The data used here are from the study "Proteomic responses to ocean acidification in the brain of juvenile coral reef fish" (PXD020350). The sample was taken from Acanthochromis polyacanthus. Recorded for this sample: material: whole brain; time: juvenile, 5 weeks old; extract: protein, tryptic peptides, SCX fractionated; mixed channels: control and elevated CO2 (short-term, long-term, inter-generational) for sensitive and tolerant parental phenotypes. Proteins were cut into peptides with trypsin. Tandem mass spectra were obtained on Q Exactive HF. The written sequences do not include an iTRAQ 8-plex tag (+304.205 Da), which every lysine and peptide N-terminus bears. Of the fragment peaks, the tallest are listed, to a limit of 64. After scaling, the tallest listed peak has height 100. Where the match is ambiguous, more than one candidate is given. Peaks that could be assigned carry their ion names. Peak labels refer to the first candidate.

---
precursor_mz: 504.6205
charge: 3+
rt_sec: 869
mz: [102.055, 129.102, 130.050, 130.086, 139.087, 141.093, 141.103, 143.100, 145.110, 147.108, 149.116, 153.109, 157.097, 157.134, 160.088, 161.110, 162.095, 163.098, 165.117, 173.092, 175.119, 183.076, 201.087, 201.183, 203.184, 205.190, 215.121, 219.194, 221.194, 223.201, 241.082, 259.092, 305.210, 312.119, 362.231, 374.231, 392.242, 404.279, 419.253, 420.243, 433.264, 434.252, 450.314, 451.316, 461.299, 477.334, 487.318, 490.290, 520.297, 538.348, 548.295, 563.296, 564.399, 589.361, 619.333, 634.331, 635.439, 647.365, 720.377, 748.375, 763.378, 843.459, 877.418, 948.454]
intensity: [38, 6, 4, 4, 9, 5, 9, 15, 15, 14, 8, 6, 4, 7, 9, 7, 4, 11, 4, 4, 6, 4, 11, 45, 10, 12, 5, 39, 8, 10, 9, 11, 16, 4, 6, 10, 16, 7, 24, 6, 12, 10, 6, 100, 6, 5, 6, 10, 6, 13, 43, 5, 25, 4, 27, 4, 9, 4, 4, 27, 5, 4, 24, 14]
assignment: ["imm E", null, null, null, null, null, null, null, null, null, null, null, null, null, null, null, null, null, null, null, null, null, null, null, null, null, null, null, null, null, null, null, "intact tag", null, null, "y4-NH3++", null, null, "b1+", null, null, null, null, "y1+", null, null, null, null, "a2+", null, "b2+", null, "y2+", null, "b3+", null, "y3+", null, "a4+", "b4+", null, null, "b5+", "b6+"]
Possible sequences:
* NEAEEAIK - 99%
Matched intensity: 45%
Bonds covered: 7 of 7
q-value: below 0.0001
From protein: ELAV-like protein (A0A3Q1G8V6)
Species: Acanthochromis polyacanthus
Measured neutral mass: 1510.840 Da
Order not shown by the fragments: none